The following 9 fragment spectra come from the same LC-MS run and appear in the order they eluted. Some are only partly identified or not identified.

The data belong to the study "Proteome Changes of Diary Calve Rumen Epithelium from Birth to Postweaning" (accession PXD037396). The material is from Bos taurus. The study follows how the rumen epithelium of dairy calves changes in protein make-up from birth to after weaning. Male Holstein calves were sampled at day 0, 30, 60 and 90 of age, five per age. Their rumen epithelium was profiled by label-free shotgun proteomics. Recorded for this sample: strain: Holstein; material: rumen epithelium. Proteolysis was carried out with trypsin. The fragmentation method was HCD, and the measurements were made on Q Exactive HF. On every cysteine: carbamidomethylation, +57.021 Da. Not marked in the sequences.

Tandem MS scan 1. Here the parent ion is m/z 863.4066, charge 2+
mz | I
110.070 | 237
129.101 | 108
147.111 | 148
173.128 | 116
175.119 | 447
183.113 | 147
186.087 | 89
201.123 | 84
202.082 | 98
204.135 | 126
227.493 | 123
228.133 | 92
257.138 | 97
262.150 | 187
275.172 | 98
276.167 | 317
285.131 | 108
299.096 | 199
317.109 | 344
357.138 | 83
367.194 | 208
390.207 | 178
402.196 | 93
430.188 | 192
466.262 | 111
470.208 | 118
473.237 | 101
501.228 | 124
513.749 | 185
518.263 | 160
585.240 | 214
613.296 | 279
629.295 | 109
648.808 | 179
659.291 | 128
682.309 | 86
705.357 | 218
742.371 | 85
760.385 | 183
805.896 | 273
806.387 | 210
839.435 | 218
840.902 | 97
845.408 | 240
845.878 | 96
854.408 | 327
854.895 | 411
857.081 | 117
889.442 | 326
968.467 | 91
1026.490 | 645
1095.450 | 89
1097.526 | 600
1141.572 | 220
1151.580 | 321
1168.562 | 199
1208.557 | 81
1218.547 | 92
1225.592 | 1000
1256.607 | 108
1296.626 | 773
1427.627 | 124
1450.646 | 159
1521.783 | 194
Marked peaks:
175.119 y1 +R
262.150 y2 +S
390.207 y3 +Q
518.263 y4 +Q
760.385 y6 +EL
889.442 y7 +E
1026.490 y8 +H
513.749 y8^2+
1097.526 y9 +A
1168.562 y10 +A
1225.592 y11 +G
613.296 y11^2+
1296.626 y12 +A
648.808 y12^2+
705.357 y13^2+ +L
806.387 y15^2+ +SN[+0.9840]
202.082 b2 +NS
317.109 b3 +N[+0.9840]
430.188 b4 +L
501.228 b5 +A
629.295 b7 +GA
1095.450 b11
1208.557 b12 +L
742.371 y6-H2O
299.096 b3-H2O
682.309 b8-H2O
402.196 a4
473.237 a5
854.408 parent-H2O^2+
854.895 parent-NH3^2+
110.070 imm(H)
Peptide call: NSN[+0.9840]LAGAAHEELQQSR 70%; alternatively N[+0.9840]SNLAGAAHEELQQSR 30%
From protein: Prelamin-A/C (LMNA, A0AAA9SIS5); Position in protein: 281-296; Measured neutral mass: 1724.799 Da

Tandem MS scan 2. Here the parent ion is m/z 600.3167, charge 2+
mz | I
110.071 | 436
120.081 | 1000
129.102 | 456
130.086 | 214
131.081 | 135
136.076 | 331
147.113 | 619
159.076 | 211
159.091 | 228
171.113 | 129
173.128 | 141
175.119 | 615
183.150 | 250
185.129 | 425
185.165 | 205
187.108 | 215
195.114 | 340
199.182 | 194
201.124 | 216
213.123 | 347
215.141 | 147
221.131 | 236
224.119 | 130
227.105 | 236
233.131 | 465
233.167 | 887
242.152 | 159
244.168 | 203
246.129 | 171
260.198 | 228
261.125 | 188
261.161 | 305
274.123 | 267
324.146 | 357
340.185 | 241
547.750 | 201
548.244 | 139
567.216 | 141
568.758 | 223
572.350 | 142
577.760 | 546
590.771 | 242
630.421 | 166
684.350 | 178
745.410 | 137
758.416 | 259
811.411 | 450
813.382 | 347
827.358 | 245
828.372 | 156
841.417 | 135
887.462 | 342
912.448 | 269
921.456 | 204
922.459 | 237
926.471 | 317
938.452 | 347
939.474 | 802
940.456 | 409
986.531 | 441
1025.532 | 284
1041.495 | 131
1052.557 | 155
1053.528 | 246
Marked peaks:
147.113 y1 +K
260.198 y2 +L
811.411 y7
939.474 y8 +Q
1052.557 y9 +L
261.161 b2 +FL
827.358 b7
940.456 b8 +L
1053.528 b9 +L
129.102 y1-H2O
130.086 y1-NH3
921.456 y8-H2O
922.459 y8-NH3
233.167 a2
912.448 a8
1025.532 a9
120.081 imm(F)
Peptide call: FLQASEELLK plus a sodium ion in place of a proton (+21.982 Da), site not determined 90%
From protein: Nucleoside diphosphate kinase B (NME2, Q3T0Q4); Position in protein: 40-49; Measured neutral mass: 1198.619 Da

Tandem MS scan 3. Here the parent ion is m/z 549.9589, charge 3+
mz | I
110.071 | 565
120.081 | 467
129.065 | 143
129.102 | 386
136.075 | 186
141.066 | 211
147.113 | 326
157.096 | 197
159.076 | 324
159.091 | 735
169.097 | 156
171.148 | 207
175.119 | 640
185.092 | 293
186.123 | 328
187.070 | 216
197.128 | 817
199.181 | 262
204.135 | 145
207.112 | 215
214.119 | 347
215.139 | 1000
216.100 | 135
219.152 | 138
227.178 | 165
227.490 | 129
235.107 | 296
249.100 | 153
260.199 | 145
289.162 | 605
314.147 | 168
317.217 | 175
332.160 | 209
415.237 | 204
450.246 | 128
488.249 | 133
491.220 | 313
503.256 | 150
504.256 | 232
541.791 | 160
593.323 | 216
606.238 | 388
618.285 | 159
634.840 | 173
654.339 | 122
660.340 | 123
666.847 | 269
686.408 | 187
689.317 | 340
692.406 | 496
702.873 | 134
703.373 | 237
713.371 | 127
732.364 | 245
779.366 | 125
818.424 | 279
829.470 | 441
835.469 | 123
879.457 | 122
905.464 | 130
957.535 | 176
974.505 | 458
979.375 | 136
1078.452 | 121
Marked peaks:
147.113 y1 +K
260.199 y2 +L
317.217 y3 +G
974.505 y9
654.339 y12^2+ +SFV
702.873 y13^2+ +P
957.535 b9
129.102 y1-H2O
450.246 y8-H2O^2+
215.139 a2
120.081 imm(F)
703.373 y13^2+ isotope
Peptide call: ELPSFVGKVDEEGLK isolated at M+1 75%
Measured neutral mass: 1646.855 Da (M+1 peak)

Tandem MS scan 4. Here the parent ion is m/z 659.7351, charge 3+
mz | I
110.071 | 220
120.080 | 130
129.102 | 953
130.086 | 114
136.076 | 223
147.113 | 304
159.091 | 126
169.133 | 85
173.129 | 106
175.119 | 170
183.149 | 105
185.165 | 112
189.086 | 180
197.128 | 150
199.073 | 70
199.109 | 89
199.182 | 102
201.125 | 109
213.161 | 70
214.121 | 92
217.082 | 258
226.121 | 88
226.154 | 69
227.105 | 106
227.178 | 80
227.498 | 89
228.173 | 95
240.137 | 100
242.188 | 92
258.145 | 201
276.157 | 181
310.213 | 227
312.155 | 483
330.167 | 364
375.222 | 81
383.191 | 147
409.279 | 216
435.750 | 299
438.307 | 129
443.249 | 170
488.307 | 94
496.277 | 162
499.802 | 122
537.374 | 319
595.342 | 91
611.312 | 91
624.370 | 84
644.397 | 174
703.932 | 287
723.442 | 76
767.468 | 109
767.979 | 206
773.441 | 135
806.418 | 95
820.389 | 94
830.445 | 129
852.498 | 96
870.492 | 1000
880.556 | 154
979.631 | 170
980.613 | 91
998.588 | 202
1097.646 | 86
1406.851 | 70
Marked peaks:
147.113 y1 +K
276.157 y2 +E
375.222 y3 +V
488.307 y4 +L
644.397 y6 +GV
773.441 y7 +E
870.492 y8 +P
435.750 y8^2+
998.588 y9 +K
499.802 y9^2+
1097.646 y10 +V
1406.851 y13 +PVL
703.932 y13^2+
767.979 y14^2+ +K
217.082 b2 +DT
330.167 b3 +L
443.249 b4 +I
767.468 b7 +KPV
880.556 b8 +L
979.631 b9 +V
129.102 y1-H2O
130.086 y1-NH3
258.145 y2-H2O
199.073 b2-H2O
312.155 b3-H2O
189.086 a2
169.133 PV-CO internal
185.165 VL-CO internal
197.128 PV internal
199.109 PE-CO internal
199.182 LI-CO internal
213.161 VL internal
226.154 KP internal
227.105 PE internal
227.178 LI internal
228.173 VK internal
242.188 IK internal
310.213 PVL internal
383.191 PEGV internal
409.279 PVLV internal
438.307 IKPV internal
496.277 PEGVL internal
537.374 PVLVK internal
595.342 PEGVLV internal
Peptide call: DTLIKPVLVKPEGVLVEK 99%
Modifications: none; Elemental formula: C92H161N21O26; From protein: Alpha-2-macroglobulin like 1 (A2ML1, F1MB32); Position in protein: 899-916; Measured neutral mass: 1976.183 Da; Order not fixed by the main ion series: D1-T2, P6-V7, G13-V14

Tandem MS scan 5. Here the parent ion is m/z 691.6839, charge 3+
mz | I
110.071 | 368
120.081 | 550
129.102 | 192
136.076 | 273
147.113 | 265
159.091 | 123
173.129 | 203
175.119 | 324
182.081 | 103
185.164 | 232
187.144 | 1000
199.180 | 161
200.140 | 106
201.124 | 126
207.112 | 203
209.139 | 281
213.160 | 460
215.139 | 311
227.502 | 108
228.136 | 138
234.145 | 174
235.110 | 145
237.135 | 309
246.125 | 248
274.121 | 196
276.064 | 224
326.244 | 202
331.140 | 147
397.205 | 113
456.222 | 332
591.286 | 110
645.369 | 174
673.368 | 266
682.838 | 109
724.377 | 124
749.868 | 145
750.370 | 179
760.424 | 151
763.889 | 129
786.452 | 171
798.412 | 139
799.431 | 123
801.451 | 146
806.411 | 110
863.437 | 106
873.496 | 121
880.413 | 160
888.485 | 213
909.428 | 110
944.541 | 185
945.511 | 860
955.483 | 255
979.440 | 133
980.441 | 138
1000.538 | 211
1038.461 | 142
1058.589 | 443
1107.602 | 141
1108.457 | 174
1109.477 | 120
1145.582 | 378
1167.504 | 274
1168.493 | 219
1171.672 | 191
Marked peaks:
147.113 y1 +K
234.145 y2 +S
397.205 y3 +Y
724.377 y6 +LVD
749.868 y13^2+
806.411 y14^2+ +L
863.437 y15^2+ +N
235.110 b2 +FS
129.102 y1-H2O
207.112 a2
110.071 imm(H)
120.081 imm(F)
136.076 imm(Y)
750.370 y13^2+ isotope
Peptide call: FSLNLNTN[+0.9840]HGHILVDYSK 45%; alternatively FSLNLN[+0.9840]TNHGHILVDYSK 40%
From protein: Glucose-6-phosphate isomerase (GPI, Q3ZBD7); Position in protein: 40-57; Measured neutral mass: 2072.030 Da

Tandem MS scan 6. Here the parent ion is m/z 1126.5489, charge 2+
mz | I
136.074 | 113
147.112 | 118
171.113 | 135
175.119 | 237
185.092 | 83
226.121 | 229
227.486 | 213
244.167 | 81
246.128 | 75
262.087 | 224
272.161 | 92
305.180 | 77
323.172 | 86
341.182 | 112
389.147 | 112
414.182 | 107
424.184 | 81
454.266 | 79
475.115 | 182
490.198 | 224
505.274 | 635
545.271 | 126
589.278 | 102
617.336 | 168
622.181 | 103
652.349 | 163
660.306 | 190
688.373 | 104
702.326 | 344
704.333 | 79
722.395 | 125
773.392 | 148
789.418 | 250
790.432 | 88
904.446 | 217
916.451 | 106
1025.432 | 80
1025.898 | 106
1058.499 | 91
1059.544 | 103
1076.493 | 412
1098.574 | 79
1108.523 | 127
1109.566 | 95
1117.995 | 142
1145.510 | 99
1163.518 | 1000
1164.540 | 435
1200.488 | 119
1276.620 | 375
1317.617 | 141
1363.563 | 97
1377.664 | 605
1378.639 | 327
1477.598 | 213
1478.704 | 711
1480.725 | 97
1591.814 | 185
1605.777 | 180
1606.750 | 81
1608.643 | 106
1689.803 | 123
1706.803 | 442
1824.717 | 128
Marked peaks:
175.119 y1 +R
617.336 y5
688.373 y6 +A
789.418 y7 +T
904.446 y8 +D
1076.493 y10 +GD
1163.518 y11 +S
1276.620 y12 +L
1377.664 y13 +T
1478.704 y14 +T
1591.814 y15 +L
1706.803 y16 +D
171.113 b2 +AV
272.161 b3 +T
545.271 b5 +CI
660.306 b6 +D
773.392 b7 +L
1058.499 y10-H2O
1145.510 y11-H2O
1689.803 y16-NH3
414.182 b4-H2O
244.167 a3
262.087 TC internal
389.147 CID internal
490.198 TCID internal
Peptide call: AVTCIDLTTLSGDDTASNIQR isolated at M+1 99%
Modifications: only the fixed ones; Elemental formula: C91H155N27O37S; From protein: Deoxyribose-phosphate aldolase (DERA, Q3T0V9); Position in protein: 50-70; Measured neutral mass: 2251.083 Da (M+1 peak); Order not fixed by the main ion series: A1-V2, C4-I5, G12-D13, S17-Q20

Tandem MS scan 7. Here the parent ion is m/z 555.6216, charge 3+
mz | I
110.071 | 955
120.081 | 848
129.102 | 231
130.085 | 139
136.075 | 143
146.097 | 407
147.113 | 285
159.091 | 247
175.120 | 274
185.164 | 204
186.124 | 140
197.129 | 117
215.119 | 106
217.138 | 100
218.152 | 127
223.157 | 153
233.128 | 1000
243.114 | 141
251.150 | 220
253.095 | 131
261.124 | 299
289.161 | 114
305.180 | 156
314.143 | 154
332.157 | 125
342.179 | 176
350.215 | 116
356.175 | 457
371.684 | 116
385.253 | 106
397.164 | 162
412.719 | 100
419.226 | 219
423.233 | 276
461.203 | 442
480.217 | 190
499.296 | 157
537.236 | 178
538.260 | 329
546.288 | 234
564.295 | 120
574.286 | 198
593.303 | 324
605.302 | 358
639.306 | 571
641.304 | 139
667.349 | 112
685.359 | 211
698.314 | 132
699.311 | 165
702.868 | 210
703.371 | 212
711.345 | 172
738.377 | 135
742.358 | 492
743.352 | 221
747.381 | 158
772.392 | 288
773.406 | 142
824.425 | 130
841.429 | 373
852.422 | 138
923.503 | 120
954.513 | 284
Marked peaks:
147.113 y1 +K
218.152 y2 +A
305.180 y3 +S
419.226 y4 +N
605.302 y5 +W
742.358 y6 +H
371.684 y6^2+
841.429 y7 +V
954.513 y8 +L
546.288 y9^2+ +H
667.349 y11^2+ +EL
702.868 y12^2+ +A
261.124 b2 +[+26.0157]-FS
332.157 b3 +A
461.203 b4 +E
574.286 b5 +L
711.345 b6 +H
356.175 b6^2+
824.425 b7 +L
412.719 b7^2+
923.503 b8 +V
129.102 y1-H2O
130.085 y1-NH3
243.114 b2-H2O
146.097 a1
233.128 a2
251.150 LH internal
350.215 HLV internal
110.071 imm(H)
120.081 imm(F)
159.091 imm(W)
703.371 y12^2+ isotope
Peptide call: [+26.0157]-FSAELHLVHWNSAK 85%
Modifications: an acetaldehyde adduct on the N-terminus; Measured neutral mass: 1663.843 Da; Order not fixed by the main ion series: F1-S2

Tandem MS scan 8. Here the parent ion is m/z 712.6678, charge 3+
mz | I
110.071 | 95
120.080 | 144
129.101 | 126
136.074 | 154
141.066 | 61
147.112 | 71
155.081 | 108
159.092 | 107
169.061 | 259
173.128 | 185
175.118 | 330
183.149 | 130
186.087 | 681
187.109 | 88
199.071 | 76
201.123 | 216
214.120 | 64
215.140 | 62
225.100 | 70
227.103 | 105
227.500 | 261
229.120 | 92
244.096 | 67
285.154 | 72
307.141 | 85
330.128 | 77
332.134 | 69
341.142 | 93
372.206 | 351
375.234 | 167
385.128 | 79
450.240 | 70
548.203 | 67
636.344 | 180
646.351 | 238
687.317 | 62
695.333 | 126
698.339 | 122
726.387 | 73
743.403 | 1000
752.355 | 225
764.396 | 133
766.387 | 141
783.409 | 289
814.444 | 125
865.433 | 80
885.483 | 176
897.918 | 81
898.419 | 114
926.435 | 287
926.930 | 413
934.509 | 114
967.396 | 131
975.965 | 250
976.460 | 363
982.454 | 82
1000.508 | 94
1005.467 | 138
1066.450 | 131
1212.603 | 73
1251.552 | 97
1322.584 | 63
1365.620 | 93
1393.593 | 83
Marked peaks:
175.118 y1 +R
375.234 y3 +LS
646.351 y6 +GVD
743.403 y7 +P
372.206 y7^2+
814.444 y8 +A
885.483 y9 +A
1000.508 y10 +D
897.918 y17^2+
926.435 y18^2+ +G
975.965 y19^2+ +V
186.087 b2 +GQ
285.154 b3 +V
1005.467 b10
1251.552 b12 +MD
1322.584 b13 +A
1393.593 b14 +A
726.387 y7-NH3
169.061 b2-NH3
155.081 PG internal
173.128 LS-CO internal
201.123 LS internal
214.120 NV internal
229.120 VE internal
898.419 y17^2+ isotope
926.930 y18^2+ isotope
976.460 y19^2+ isotope
Peptide call: GQVGGEINVEMDAAPGVDLSR with a sodium ion in place of a proton (+21.982 Da); the site is not settled 90%
Measured neutral mass: 2134.982 Da

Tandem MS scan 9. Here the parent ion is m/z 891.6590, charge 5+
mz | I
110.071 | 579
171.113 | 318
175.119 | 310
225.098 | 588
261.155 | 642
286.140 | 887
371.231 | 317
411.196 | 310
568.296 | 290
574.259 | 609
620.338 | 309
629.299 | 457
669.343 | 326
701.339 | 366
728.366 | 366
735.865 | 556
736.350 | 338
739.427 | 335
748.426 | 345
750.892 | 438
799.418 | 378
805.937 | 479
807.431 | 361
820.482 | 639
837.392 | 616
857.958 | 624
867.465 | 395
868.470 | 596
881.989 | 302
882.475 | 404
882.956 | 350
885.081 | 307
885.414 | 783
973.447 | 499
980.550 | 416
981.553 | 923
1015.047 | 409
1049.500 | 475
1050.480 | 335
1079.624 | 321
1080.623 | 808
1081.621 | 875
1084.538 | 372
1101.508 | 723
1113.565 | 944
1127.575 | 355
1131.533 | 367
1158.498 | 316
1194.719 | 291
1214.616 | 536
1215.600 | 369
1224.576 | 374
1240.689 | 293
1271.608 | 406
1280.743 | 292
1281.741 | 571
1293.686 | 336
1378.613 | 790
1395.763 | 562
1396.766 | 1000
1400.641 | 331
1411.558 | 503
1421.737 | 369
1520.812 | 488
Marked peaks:
175.119 y1 +R
820.482 y8
620.338 y12^2+
750.892 y14^2+ +NF
807.431 y15^2+ +L
857.958 y16^2+ +T
1015.047 y19^2+ +SNL
837.392 b14^2+
736.350 b6-NH3
110.071 imm(H)
Peptide call: ETAHWKPPPWNDVDPPKDTLVSNLTLNFGPQHPAAHGVLR isolated at M+2 55%
Measured neutral mass: 4453.259 Da (M+2 peak)